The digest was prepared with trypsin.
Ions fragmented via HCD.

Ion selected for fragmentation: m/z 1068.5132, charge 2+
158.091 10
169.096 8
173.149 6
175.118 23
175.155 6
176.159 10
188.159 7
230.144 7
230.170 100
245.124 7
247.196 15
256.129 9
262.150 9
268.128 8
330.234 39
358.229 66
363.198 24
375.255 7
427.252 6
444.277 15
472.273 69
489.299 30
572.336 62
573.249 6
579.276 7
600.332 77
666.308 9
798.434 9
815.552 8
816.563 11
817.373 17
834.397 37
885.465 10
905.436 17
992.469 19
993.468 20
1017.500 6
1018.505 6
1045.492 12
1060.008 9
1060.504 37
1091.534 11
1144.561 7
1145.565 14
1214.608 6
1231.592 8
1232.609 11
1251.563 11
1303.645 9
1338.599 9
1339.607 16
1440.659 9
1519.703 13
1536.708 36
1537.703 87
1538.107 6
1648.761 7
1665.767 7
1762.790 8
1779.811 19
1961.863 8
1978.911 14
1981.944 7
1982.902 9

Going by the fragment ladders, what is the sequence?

The 2+ precursor ion, m/z 1068.5132, has neutral mass 2135.012 Da.

y ions in order from the C-terminus, measured from water plus a proton (19.018):
y1 175.118: +156.100 = R
y2 262.150: +87.032 = S
y3 363.198: +101.048 = T
y5 579.276: +216.078 = a gap that fits D + T, or E + S (order open)
y6 666.308: +87.032 = S
y8 834.397: +168.089 = a gap that fits A + P (order open)
y9 905.436: +71.039 = A
y10 992.469: +87.033 = S
y11 1091.534: +99.065 = V
y12 1251.563: +160.029 = C(+57.02)
y13 1338.599: +87.036 = S
y15 1536.708: +198.109 = a gap that fits P + T (order open)
Subtracting the last y ion from MH+: 599.31 = a gap, left open

b ladder (N-terminus first), start = proton (1.007):
b1 358.229: +357.222 = Q with the terminal +229.16
b2 472.273: +114.044 = N
b3 600.332: +128.059 = Q
b5 798.434: +198.102 = a gap that fits P + T (order open)
b6 885.465: +87.031 = S
b7 1045.492: +160.027 = C(+57.02)
b8 1144.561: +99.069 = V
b9 1231.592: +87.031 = S

What the steps support is [TMT6plex]-QNQ[198.102]SC[Carbamidomethyl]VSA[168.089]S[216.078]TSR; they leave the rest open.

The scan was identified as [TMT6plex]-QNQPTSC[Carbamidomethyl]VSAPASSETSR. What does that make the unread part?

198.102 Da is PT, whose residues add up to 198.100.
168.089 Da is PA, whose residues add up to 168.090.
216.078 Da is SE, whose residues add up to 216.075.
The peptide's calculated mass is 2135.012 Da.

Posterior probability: 99%
Peaks accounted for:
intact tag: 230.170
b3: 600.332
b2: 472.273
b1: 358.229
a3: 572.336
a1: 330.234
y8: 834.397
y15: 1536.708
y3: 363.198
y1: 175.118
y10 iso1: 993.468
y10: 992.469
y9: 905.436
y8-17: 817.373
a2: 444.277
b7: 1045.492
y12: 1251.563
y11: 1091.534
b6: 885.465
y1-17: 158.091
internal SAP: 256.129
precursor-17(2+): 1060.008
b5: 798.434
y13: 1338.599
y2: 262.150
y6: 666.308
b9: 1231.592
internal AP: 169.096
y2-17: 245.124
y5: 579.276
b8: 1144.561
a7 iso1: 1018.505
a7: 1017.500
internal PASSET: 573.249